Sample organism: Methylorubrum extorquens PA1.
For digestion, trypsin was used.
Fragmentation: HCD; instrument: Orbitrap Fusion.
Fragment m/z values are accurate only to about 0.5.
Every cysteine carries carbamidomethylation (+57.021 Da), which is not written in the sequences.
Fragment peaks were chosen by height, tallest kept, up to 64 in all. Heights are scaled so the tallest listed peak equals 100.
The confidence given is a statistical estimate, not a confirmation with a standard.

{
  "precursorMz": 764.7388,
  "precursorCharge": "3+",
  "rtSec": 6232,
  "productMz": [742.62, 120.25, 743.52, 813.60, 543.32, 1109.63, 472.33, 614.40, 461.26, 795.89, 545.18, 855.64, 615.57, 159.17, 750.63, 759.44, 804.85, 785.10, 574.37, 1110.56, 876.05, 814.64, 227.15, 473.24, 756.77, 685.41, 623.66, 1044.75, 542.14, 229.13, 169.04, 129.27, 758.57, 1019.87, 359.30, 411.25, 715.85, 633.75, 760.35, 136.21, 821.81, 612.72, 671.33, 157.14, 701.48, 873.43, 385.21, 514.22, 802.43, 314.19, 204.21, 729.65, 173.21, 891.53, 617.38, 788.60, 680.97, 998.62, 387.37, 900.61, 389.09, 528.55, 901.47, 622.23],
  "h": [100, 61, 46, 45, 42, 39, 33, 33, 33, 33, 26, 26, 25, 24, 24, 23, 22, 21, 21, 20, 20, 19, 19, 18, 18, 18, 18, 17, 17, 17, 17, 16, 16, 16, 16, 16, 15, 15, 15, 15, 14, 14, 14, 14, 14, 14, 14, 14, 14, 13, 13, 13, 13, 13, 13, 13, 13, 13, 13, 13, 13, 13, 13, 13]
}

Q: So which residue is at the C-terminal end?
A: Arginine (R)

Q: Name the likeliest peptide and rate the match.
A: ALEFLNGGAIDFGSSAGAAALLAR
Estimated confidence: confident, 99%

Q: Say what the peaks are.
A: 359.30 y3; 472.33 y4; 543.32 y5; 614.40 y6; 685.41 y7; 742.62 y8; 813.60 y9; 900.61 y10; 1044.75 y12; 314.19 b3; 461.26 b4; 574.37 b5; 802.43 b8; 873.43 b9; 229.13 y2-NH3; 671.33 b6-NH3; 157.14 a2 or y1-H2O; 120.25 F immonium; 743.52 y8+i; 814.64 y9+i

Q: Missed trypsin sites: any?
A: No missed cleavages.

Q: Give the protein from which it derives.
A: Putative aliphatic sulfonates-binding protein (KEC54_01430, A0AAX3WFX3), residues 74 to 97 (shared; other genes: 1).